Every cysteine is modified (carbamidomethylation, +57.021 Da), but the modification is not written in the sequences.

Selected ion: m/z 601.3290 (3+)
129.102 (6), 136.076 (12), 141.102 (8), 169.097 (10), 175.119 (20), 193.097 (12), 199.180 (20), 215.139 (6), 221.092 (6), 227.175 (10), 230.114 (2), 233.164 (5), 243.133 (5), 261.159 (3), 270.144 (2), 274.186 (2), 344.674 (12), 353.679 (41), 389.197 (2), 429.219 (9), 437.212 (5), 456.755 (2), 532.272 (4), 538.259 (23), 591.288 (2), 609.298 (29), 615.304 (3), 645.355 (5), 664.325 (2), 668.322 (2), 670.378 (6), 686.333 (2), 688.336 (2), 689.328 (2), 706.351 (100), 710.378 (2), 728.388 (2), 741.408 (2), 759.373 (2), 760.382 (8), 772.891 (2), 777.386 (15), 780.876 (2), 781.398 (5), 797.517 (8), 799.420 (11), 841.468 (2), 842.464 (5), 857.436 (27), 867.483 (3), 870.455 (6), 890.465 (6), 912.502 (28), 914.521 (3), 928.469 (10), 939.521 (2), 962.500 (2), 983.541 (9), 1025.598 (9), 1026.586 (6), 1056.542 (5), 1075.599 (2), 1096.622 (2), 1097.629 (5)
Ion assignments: [(175.119, "y(1)"), (437.212, "y(3)"), (538.259, "y(4)"), (609.298, "y(5)"), (706.351, "y(6)"), (353.679, "y(6)++"), (777.386, "y(7)"), (389.197, "y(7)++"), (890.465, "y(8)"), (227.175, "b(2)"), (728.388, "b(6)"), (841.468, "b(7)"), (912.502, "b(8)"), (456.755, "b(8)++"), (1096.622, "b(10)"), (591.288, "y(5)-H2O"), (688.336, "y(6)-H2O"), (689.328, "y(6)-NH3"), (344.674, "y(6)-H2O++"), (759.373, "y(7)-H2O"), (710.378, "b(6)-H2O"), (199.180, "a(2)"), (141.102, "int(AP-CO)"), (169.097, "int(AP)"), (215.139, "int(LE-CO)"), (243.133, "int(LE)"), (270.144, "int(PAT)")]
Proposed peptide: ILEDKELALAPATFDR - firm
Modifications: none
Elemental formula: C81H132N20O26
Theoretical neutral mass: 1800.9622 Da
Precursor error: +1.7 ppm
Share of listed intensity explained: 63%
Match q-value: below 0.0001
Protein: Glycine--tRNA ligase (NEZAVI_LOCUS5821, A0A9P0H530)
Position in protein: 103-118
Taxon: Nezara viridula
Precursor neutral mass: 1800.965 Da
Another precursor seems to contribute: GYISSQLQAPDLEEVR [z=3] - b(2) 221.092, y(2) 274.186, y(4) 532.272, y(5) 645.355, y(6) 760.382, y(7) 857.436, y(8) 928.469

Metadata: The sample material stems from Nezara viridula. Recorded for this sample: material: salivary glands; sex and stage: mature female; extract: soluble protein extract, trypsin digest. Enzyme: trypsin. The instrument in this experiment was Q Exactive Plus.